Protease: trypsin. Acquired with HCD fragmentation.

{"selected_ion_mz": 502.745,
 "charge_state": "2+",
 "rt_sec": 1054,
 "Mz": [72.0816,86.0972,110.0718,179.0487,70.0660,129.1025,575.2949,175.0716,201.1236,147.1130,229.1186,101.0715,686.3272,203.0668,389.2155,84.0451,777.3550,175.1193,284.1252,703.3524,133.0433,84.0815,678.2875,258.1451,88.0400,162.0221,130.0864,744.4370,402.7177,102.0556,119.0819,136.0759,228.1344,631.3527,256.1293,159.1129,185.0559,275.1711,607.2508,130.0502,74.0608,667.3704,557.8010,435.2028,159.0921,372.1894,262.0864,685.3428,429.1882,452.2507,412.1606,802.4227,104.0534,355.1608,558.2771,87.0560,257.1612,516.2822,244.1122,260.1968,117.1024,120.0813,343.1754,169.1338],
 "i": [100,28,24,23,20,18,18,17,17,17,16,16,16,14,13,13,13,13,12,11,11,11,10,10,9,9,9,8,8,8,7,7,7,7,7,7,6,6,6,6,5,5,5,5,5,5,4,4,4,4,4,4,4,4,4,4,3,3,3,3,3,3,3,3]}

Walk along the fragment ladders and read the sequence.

The precursor has m/z 502.745 and charge 2+, which gives a neutral mass of 1003.475 Da.

y series from the C-terminal end, starting value H2O + H+ (19.018):
y1 147.1130: +128.0952 = K
y2 275.1711: +128.0581 = Q
y3 389.2155: +114.0444 = N
y4 575.2949: +186.0794 = W
y5 703.3524: +128.0575 = Q
y6 802.4227: +99.0703 = V
Step from the last y ion to MH+: 202.06 = maybe A + M, or D + S; order not shown

Putting the steps together: {202.06}VQWNQK. This is not a full sequence.

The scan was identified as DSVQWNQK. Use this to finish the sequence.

202.06 = DS (calculated 202.059)
Total: 1003.472 Da calculated, 1003.475 Da from the precursor.

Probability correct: 99%
Peaks accounted for: [(72.0816, "Imm-V"), (84.0451, "Imm-Q-NH3"), (84.0815, "Imm-K-NH3"), (87.0560, "Imm-N"), (88.0400, "a1"), (101.0715, "Imm-Q"), (129.1025, "y1-H2O"), (130.0864, "y1-NH3"), (147.1130, "y1"), (159.0921, "Imm-W"), (175.0716, "a2"), (185.0559, "b2-H2O"), (203.0668, "b2"), (228.1344, "internal VQ"), (257.1612, "y2-H2O"), (258.1451, "y2-NH3"), (275.1711, "y2"), (284.1252, "b3-H2O"), (372.1894, "y3-NH3"), (389.2155, "y3"), (429.1882, "internal QWN"), (575.2949, "y4"), (686.3272, "y5-NH3"), (703.3524, "y5"), (802.4227, "y6")]